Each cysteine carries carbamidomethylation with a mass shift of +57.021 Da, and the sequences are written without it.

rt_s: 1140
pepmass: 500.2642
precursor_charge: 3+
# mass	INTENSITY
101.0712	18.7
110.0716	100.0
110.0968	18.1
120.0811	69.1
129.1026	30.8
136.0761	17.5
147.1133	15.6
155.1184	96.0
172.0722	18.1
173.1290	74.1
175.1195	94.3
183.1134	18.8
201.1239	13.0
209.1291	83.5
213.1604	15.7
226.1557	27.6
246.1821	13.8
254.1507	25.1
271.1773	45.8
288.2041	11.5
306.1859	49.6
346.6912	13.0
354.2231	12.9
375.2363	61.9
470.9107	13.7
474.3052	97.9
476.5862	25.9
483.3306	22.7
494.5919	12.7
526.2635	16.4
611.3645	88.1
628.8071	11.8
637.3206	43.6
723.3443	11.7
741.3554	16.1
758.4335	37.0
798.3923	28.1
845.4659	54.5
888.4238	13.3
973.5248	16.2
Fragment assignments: y(1) (175.1195); y(2) (288.2041); y(3) (375.2363); y(4) (474.3052); y(5) (611.3645); y(5)²⁺ (306.1859); y(6) (758.4335); y(7) (845.4659); y(8) (973.5248); y(11)²⁺ (637.3206); b(2) (226.1557); b(5) (526.2635); b(7) (741.3554); b(8) (888.4238); y(2)-NH3 (271.1773); y(11)-NH3²⁺ (628.8071); b(2)-NH3 (209.1291); b(7)-H2O (723.3443); p-NH3³⁺ (494.5919); int(GN) (172.0722); int(SL-CO) (173.1290); int(SL-H2O) (183.1134); int(SL) (201.1239); immonium Q (101.0712); immonium H (110.0716); immonium F (120.0811)
Best match: (+26)-AKGNEQSFHVSLR
Estimated confidence: 0.85
Alternative assignments: -
Mods: an acetaldehyde adduct on the N-terminus
Mass error: +1.3 ppm
Explained intensity: 76%
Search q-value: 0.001
Residues whose order the peaks leave open: A1-K2, G3-E5

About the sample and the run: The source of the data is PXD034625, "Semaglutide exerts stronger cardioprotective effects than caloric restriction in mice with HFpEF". Sample source (organism): Mus musculus. Sample conditions: material: blood plasma. Proteins were proteolysed with trypsin. Fragmentation mode: HCD.